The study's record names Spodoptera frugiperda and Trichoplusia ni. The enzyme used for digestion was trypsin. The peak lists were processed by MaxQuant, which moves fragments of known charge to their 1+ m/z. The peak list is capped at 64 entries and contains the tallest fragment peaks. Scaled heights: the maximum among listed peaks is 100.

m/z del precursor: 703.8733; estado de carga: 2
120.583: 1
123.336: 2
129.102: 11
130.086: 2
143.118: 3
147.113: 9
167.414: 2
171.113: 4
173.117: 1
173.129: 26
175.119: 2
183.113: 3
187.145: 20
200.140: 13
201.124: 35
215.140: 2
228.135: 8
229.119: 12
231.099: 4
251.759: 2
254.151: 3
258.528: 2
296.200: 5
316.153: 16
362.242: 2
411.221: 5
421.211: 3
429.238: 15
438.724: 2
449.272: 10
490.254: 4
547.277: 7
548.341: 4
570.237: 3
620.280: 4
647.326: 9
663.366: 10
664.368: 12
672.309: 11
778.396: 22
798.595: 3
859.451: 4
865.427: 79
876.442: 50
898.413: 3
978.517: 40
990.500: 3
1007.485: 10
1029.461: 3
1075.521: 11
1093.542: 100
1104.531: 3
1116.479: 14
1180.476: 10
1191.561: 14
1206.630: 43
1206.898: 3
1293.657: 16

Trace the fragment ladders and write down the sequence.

Precursor record: m/z 703.8733 | charge 2+ | neutral mass 1405.732 Da.

Series: y; read from: C-terminus; start: water plus a proton (19.018):
y1 147.113: +128.095 = K
y3 362.242: +215.129 = possibly K + S
y4 449.272: +87.030 = S
y5 548.341: +99.069 = V
y6 663.366: +115.025 = D
y7 778.396: +115.030 = D
y8 865.427: +87.031 = S
y9 978.517: +113.090 = L/I
y10 1093.542: +115.025 = D
y11 1206.630: +113.088 = L/I
y12 1293.657: +87.027 = S
The gap from the last y ion to the whole peptide (MH+) is 113.08, which corresponds to L/I

b series, read from the N-terminus, starting from a proton (1.007):
b2 201.124: +200.117 = possibly L/I + S, or T + V
b4 429.238: +228.114 = possibly D + L/I, or E + V

Putting the steps together: LSLDLSDDVS[gap 215.129]K. This is not a full sequence. Read L as L or I.

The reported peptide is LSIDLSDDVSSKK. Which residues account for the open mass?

215.129 Da is SK, whose residues add up to 215.127.
Calculated mass 1405.730 Da; observed 1405.732 Da.

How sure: 99%
Annotation:
y1-H2O	129.102
y1-NH3	130.086
y1	147.113
a2	173.129
b2-H2O	183.113
b2	201.124
ID internal	229.119
b3-H2O	296.200
SID internal	316.153
y3	362.242
b4-H2O	411.221
b4	429.238
y4	449.272
y10 2+	547.277
y5	548.341
y12 2+	647.326
y6	663.366
y7	778.396
y8	865.427
y9	978.517
y10-H2O	1075.521
y10	1093.542
y11	1206.630
y12	1293.657